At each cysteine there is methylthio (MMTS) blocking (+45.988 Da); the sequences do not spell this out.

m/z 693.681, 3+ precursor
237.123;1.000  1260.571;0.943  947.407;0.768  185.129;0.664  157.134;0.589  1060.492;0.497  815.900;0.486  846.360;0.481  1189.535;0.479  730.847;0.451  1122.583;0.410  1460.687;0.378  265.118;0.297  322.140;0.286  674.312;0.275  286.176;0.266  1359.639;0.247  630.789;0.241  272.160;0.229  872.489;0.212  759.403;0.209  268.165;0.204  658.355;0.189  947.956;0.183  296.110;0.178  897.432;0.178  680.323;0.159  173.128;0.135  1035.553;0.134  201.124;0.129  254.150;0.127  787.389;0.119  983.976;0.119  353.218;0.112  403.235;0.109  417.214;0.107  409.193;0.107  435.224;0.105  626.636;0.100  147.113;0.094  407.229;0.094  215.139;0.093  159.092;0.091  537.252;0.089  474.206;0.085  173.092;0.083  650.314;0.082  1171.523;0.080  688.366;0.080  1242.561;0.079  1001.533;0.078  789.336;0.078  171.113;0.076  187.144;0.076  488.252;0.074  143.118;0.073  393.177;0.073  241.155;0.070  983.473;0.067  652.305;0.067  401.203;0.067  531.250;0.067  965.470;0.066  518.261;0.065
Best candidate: LATYGITVAELTGDHQLCK (prob. 0.99)
Modified residues: only the fixed ones; Chemical formula: C90H147N23O29S2; Calculated monoisotopic mass: 2078.0176 Da; Intensity explained: 85%; Bonds covered: 18 of 18; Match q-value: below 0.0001; From protein: U5 small nuclear ribonucleoprotein 200 kDa helicase (Snrnp200, Q6P4T2); Organism: Mus musculus; Neutral mass: 2078.021 Da; Residues whose order the peaks leave open: none
Annotated peaks:
147.113 → y1 +K
296.110 → y2 +C
409.193 → y3 +L
537.252 → y4 +Q
674.312 → y5 +H
789.336 → y6 +D
846.360 → y7 +G
947.407 → y8 +T
474.206 → y8++
1060.492 → y9 +L
1189.535 → y10 +E
1260.571 → y11 +A
630.789 → y11++
1359.639 → y12 +V
680.323 → y12++
1460.687 → y13 +T
730.847 → y13++
787.389 → y14++ +I
815.900 → y15++ +G
897.432 → y16++ +Y
947.956 → y17++ +T
983.473 → y18++ +A
185.129 → b2 +LA
286.176 → b3 +T
1171.523 → y10-H2O
1242.561 → y11-H2O
268.165 → b3-H2O
488.252 → b5-H2O
872.489 → b9-H2O
1001.533 → b10-H2O
157.134 → a2
143.118 → internal GI-CO
171.113 → internal GI
173.092 → internal AT
173.128 → internal TV-CO
187.144 → internal IT-CO
201.124 → internal TV
215.139 → internal IT
237.123 → internal TY-CO
254.150 → internal GIT-H2O
265.118 → internal TY
272.160 → internal GIT
322.140 → internal TYG
393.177 → internal ATYG
401.203 → internal TVAE
435.224 → internal TYGI
983.976 → y18++ isotope

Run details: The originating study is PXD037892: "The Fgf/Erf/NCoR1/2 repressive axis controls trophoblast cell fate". Sample: Mus musculus. Sample details: strain: TSGFP trophoblast stem cell line; material: trophoblast stem cells; genotype: Tbl1x-3xFlag overexpression; treatment: PD0325901; dose: 3 µM; extract: anti-FLAG co-immunoprecipitation of nuclear extract, on-bead digest; method: Orbitrap Fusion Lumos. The proteins had been digested by trypsin. Note that fragmentation was by HCD.